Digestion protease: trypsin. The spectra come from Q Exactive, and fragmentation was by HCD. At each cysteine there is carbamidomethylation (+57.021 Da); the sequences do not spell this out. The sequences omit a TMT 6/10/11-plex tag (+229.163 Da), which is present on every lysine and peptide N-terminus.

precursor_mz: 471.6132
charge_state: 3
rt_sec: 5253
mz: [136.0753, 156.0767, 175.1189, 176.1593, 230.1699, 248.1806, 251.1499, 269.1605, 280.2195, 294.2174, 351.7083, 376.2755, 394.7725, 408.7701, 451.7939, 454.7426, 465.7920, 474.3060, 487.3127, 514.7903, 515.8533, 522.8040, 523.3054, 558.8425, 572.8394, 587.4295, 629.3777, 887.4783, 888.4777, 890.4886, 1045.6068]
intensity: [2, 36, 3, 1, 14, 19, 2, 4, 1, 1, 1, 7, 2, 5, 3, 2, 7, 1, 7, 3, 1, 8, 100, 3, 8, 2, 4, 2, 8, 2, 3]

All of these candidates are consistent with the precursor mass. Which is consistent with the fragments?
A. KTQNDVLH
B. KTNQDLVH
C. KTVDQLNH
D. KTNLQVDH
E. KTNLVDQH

A. Matching b and y ions: 10 for A, 7 for B, 5 for C, 4 for D and 4 for E.

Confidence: confident
Assignments: 156.0767 [y1] | 230.1699 [tag ion] | 251.1499 [y2-18] | 269.1605 [y2] | 294.2174 [b1^2+] | 408.7701 [b3^2+] | 465.7920 [b4^2+] | 514.7903 [b5-17^2+] | 523.3054 [b5^2+] | 572.8394 [b6^2+] | 587.4295 [b1] | 629.3777 [b7^2+] | 1045.6068 [b5]